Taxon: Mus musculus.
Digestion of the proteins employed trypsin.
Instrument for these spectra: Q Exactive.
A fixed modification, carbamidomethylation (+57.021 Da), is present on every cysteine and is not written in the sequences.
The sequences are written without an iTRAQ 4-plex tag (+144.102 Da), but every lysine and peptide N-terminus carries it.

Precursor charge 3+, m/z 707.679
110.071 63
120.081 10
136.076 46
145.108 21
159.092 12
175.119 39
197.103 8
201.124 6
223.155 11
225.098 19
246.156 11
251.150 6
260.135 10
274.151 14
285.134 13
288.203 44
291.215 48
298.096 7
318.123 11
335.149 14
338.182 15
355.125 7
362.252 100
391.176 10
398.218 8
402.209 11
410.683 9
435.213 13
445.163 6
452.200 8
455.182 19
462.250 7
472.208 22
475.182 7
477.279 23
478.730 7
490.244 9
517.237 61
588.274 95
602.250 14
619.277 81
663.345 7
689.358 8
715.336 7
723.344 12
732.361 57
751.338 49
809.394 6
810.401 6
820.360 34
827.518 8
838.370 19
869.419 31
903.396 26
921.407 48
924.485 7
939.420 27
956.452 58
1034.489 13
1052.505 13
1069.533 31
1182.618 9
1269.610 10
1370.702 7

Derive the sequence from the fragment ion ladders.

Taking the precursor at m/z 707.679 with its charge of 3+, we get a neutral mass of 2120.015 Da.

y ladder as read from the C-terminus, with water plus a proton (19.018) as the base:
y1 175.119: +156.101 = R
y2 335.149: +160.030 = C(+57.02)
y3 472.208: +137.059 = H
y4 619.277: +147.069 = F
y5 732.361: +113.084 = L/I
y6 869.419: +137.058 = H
y7 956.452: +87.033 = S
y8 1069.533: +113.081 = L/I
y9 1182.618: +113.085 = L/I
y11 1370.702: +188.084 = a gap, perhaps S + T
Delta mass, final y ion to intact peptide (MH+): 750.32 = an open gap

b series, N-terminal end first, starting from the mass of a proton (1.007):
b1 274.151: +273.144 = E with the terminal +144.10
b2 402.209: +128.058 = Q
b3 517.237: +115.028 = D
b4 588.274: +71.037 = A
b5 751.338: +163.064 = Y
b6 838.370: +87.032 = S
b7 939.420: +101.050 = T
b8 1052.505: +113.085 = L/I

This spectrum was matched to EQDAYSTLLSHIFHCR, which has a computed mass of 2120.023 Da. Note that the steps do not separate L from I.

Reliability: 99%
Explained peaks: 110.071 immonium H, 120.081 immonium F, 136.076 immonium Y, 145.108 intact tag, 175.119 y1, 197.103 SH-CO internal, 201.124 LS internal, 223.155 HI-CO internal, 225.098 SH internal, 246.156 a1, 251.150 HI internal, 274.151 b1, 285.134 FH internal, 298.096 HC internal, 318.123 y2-NH3, 335.149 y2, 338.182 LSH internal, 398.218 HIF internal, 402.209 b2, 435.213 y6²⁺, 445.163 FHC internal, 455.182 y3-NH3, 472.208 y3, 478.730 y7²⁺, 517.237 b3, 588.274 b4, 602.250 y4-NH3, 619.277 y4, 715.336 y5-NH3, 723.344 a5, 732.361 y5, 751.338 b5, 820.360 b6-H2O, 838.370 b6, 869.419 y6, 921.407 b7-H2O, 939.420 b7, 956.452 y7, 1034.489 b8-H2O, 1052.505 b8, 1069.533 y8, 1182.618 y9, 1370.702 y11